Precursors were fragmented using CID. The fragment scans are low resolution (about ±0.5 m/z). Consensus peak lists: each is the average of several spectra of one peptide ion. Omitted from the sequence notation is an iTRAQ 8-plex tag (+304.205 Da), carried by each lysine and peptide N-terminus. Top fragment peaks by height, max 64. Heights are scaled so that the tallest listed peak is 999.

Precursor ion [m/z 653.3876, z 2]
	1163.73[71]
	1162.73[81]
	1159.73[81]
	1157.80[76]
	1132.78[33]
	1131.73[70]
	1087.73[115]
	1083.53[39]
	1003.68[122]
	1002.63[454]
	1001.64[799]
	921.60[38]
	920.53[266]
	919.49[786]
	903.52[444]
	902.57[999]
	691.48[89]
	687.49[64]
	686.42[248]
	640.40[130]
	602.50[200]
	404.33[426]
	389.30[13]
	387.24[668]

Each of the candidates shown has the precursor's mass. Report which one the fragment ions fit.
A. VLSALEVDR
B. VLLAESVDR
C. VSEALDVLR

Option C.

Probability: 99%
Assignments: 387.24 (y3), 404.33 (b1), 602.50 (b3-H2O), 686.42 (y6), 687.49 (y6+i), 691.48 (b4), 902.57 (y8), 903.52 (y8+i), 919.49 (b6), 920.53 (b6+i), 1131.73 (b8), 1132.78 (b8+i)